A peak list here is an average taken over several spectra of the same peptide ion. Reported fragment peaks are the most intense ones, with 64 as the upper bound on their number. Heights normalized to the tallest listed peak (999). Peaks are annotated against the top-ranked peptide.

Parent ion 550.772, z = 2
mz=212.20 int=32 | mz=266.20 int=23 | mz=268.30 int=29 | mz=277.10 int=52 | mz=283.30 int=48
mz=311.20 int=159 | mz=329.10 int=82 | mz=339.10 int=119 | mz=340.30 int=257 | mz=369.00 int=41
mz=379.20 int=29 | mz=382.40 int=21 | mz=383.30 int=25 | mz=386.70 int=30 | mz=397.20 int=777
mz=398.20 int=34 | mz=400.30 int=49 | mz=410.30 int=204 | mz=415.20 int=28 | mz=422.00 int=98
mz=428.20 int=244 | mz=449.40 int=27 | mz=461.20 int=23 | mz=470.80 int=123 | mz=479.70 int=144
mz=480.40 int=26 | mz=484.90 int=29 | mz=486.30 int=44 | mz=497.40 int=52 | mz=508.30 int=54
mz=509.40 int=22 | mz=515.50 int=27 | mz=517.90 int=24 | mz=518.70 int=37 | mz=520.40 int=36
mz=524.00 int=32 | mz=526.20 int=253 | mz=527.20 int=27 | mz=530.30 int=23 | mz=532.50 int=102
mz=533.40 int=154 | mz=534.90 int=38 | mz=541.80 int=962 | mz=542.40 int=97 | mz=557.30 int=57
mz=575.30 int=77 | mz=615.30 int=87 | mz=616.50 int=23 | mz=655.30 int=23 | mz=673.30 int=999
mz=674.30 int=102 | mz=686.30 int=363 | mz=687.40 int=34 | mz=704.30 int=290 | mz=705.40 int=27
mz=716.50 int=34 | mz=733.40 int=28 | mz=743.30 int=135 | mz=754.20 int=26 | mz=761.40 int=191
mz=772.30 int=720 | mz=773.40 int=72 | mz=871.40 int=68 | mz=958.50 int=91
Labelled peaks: 673.30 -> y6, 541.80 -> p-H2O++, 397.20 -> y4, 772.30 -> y7, 686.30 -> b7-H2O, 704.30 -> b7, 340.30 -> y3, 526.20 -> y5, 428.20 -> b5, 410.30 -> b5-H2O, 761.40 -> b8, 311.20 -> b4-H2O, 479.70 -> y9++, 743.30 -> b8-H2O, 470.80 -> y9-H2O++, 674.30 -> y6 isotope, 958.50 -> y9, 329.10 -> b4, 575.30 -> b6, 773.40 -> y7 isotope, 871.40 -> y8, 557.30 -> b6-H2O, 398.20 -> y4 isotope, 687.40 -> b7-H2O isotope, 212.20 -> b3-H2O, 386.70 -> y7++, 379.20 -> y4-H2O, 733.40 -> a8, 705.40 -> b7 isotope, 527.20 -> y5 isotope, 655.30 -> y6-H2O
Top candidate: AASVVFEGPSH
Confidence in the match: firm
Mods: none
Calculated mass: 1099.5298 Da
Cleavages seen: 7 of 10
Source protein: Threonylcarbamoyl-AMP synthase (sua5, O94530)
Residues: 398-408
Species: Schizosaccharomyces pombe
Residues whose order the peaks leave open: P9-H11

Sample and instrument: The biological material was derived from Schizosaccharomyces pombe. Fragmentation type: CID. Fragment m/z values are accurate only to about 0.5.